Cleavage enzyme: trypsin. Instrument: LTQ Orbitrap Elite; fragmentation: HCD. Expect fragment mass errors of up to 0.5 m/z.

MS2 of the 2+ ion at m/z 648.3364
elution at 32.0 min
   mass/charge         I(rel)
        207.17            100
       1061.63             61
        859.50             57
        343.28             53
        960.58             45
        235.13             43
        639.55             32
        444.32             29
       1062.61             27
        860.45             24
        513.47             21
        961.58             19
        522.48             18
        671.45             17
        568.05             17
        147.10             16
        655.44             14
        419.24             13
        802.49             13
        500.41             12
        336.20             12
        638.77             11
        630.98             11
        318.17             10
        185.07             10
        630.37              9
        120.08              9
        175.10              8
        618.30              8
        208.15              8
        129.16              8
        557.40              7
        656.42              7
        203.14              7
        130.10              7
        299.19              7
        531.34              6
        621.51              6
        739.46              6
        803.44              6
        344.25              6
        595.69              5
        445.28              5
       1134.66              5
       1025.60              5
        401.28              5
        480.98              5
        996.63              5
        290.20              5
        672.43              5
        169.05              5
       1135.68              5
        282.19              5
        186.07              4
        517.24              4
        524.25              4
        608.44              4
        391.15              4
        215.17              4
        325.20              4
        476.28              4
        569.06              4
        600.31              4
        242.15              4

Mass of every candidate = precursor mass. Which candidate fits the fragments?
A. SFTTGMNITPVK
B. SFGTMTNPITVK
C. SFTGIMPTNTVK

A = SFTTGMNITPVK. Matching the b and y ions to the spectrum gives 15 for A, 9 for B and 7 for C.

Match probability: 99%
Labelled peaks: y1 (147.10); y3 (343.28); y4 (444.32); y5 (557.40); y6 (671.45); y7 (802.49); y8 (859.50); y9 (960.58); y9++ (480.98); y10 (1061.63); y10++ (531.34); b2 (235.13); b3 (336.20); b7 (739.46); y1-H2O (129.16); y3-H2O (325.20); y10-H2O++ (522.48); b3-H2O (318.17); b4-H2O (419.24); b5-H2O (476.28); a2 (207.17); parent-H2O++ (639.55); immonium F (120.08); y4 13C (445.28); y6 13C (672.43); y7 13C (803.44); y8 13C (860.45); y9 13C (961.58); y10 13C (1062.61)